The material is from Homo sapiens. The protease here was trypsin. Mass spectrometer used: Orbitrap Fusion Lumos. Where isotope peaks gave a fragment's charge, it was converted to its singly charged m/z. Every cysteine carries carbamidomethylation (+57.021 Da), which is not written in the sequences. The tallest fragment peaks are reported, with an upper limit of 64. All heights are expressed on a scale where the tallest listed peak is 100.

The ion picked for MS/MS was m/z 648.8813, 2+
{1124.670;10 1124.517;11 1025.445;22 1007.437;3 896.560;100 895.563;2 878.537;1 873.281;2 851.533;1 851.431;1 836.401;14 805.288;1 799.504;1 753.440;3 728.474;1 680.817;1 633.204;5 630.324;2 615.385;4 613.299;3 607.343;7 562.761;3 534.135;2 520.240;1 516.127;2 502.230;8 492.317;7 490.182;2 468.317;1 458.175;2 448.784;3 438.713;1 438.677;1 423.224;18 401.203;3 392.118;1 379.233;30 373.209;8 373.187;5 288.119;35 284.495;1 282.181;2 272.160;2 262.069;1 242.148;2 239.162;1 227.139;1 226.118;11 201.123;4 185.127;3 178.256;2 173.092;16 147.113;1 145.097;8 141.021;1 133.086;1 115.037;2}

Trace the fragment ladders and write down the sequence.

The precursor ion at m/z 648.8813 carries charge 2+, so its neutral mass is 1295.748 Da.

Starting from water plus a proton (19.018), the y series reads from the C-terminus:
y1 185.127: +166.109 = R(+10.01)
y2 242.148: +57.021 = G
y4 468.317: +226.169 = a mass that would fit L/I + L/I
y5 615.385: +147.068 = F
y6 728.474: +113.089 = L/I
y7 799.504: +71.030 = A
y8 896.560: +97.056 = P
y10 1124.670: +228.110 = a gap that may be D + L/I, or E + V, or M + P (this step gives no order)
The last y ion falls 172.09 short of MH+, which corresponds to a gap that may be A + T (this step gives no order)

b ions in order from the N-terminus, measured from a proton (1.007):
b2 173.092: +172.085 = a gap that may be A + T (this step gives no order)
b3 288.119: +115.027 = D
b4 401.203: +113.084 = L/I

Together the steps give [172.085 Da]DLPALF[226.169 Da]GR[Label:13C(6)15N(4)], with each open stretch written as its mass. Any L could be I.

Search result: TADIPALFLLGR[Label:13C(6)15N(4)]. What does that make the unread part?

172.085 = TA (calculated 172.085)
226.169 = LL (calculated 226.168)
Its calculated mass is 1295.748 Da, and the precursor gives 1295.748.

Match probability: 99%
Fragment assignments: 185.13 [y1]; 242.15 [y2]; 468.32 [y4]; 615.39 [y5]; 728.47 [y6]; 799.50 [y7]; 896.56 [y8]; 448.78 [y8++]; 1124.67 [y10]; 173.09 [b2]; 288.12 [b3]; 401.20 [b4]; 145.10 [a2]; 373.21 [a4]; 282.18 [internal IPA]